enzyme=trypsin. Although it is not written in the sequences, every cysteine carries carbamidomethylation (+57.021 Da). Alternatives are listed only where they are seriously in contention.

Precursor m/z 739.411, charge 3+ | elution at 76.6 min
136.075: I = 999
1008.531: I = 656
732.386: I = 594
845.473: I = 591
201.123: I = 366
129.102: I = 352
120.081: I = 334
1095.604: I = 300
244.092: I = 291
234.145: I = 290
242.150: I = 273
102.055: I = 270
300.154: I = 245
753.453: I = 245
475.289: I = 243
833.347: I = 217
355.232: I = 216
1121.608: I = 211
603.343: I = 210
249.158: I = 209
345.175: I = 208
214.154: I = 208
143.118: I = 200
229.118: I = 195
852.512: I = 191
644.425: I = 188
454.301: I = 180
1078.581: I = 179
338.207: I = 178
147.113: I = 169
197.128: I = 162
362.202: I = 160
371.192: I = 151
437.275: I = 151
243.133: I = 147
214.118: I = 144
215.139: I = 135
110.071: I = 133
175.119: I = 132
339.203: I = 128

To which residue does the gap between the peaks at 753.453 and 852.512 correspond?
A difference of 99.059 is observed; it matches valine (V), residue mass 99.068.

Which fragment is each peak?
147.113 y1 +K; 234.145 y2 +S; 362.202 y3 +Q; 475.289 y4 +L; 603.343 y5 +Q; 732.386 y6 +E; 845.473 y7 +L; 1008.531 y8 +Y; 1121.608 y9 +L; 242.150 b2 +QL; 355.232 b3 +L; 454.301 b4 +V; 753.453 b7 +LGE; 852.512 b8 +V; 1095.604 b10 +NE; 129.102 y1-H2O; 345.175 y3-NH3; 338.207 b3-NH3; 437.275 b4-NH3; 1078.581 b10-NH3; 214.154 a2; 201.123 int. EV-CO; 214.118 int. VN; 215.139 int. EL-CO; 229.118 int. EV; 243.133 int. EL; 244.092 int. NE; 300.154 int. LGE; 371.192 int. LEQ; 102.055 immonium E; 136.075 immonium Y

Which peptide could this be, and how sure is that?
QLLVLGEVNELYLEQLQSK
Certainty: almost certain, 99%

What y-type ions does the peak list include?
y1, y2, y3, y4, y5, y6, y7, y8 and y9.

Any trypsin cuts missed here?
No.

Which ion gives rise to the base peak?
The ion observed at m/z 136.075 is immonium Y. It represents the immonium ion of tyrosine.